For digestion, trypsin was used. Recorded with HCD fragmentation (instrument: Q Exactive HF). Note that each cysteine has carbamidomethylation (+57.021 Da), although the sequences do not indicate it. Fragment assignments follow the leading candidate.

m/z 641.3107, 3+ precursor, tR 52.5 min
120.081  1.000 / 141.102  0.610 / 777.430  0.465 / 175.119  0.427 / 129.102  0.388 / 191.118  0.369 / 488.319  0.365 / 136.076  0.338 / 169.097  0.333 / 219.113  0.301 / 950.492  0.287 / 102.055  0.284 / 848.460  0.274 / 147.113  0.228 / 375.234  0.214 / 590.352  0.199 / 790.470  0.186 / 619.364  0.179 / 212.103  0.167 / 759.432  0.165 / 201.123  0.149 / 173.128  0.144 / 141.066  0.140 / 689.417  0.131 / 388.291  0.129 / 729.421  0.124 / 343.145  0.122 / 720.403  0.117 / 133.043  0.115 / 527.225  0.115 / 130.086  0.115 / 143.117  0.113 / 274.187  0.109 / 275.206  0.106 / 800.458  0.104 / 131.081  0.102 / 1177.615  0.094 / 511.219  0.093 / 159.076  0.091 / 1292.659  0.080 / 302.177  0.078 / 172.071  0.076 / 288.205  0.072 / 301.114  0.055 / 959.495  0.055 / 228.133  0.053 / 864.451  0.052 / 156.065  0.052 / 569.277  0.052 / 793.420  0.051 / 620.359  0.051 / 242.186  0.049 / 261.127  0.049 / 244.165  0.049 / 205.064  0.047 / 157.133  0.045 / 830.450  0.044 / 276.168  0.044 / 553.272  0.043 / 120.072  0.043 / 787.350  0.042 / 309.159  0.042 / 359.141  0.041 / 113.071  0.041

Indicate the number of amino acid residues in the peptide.
Number of residues: 18.

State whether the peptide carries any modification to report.
Yes, the following: oxidation on M5 and oxidation on M7.

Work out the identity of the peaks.
175.119 (y1+); 274.187 (y2+); 375.234 (y3+); 488.319 (y4+); 619.364 (y5+); 720.403 (y6+); 777.430 (y7+); 848.460 (y8+); 169.097 (b2+); 527.225 (b5+); 787.350 (b7+); 830.450 (y8-H2O+); 959.495 (y9-H2O+); 141.102 (a2+); 359.141 (int. PNM[+15.9949]); 569.277 (int. PPNM[+15.9949]I); 102.055 (Imm-E)

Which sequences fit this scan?
APPNM[+15.9949]IM[+15.9949]GTEAGTMLTVR
Chance of being right: 0.99
Lower-ranked matches: -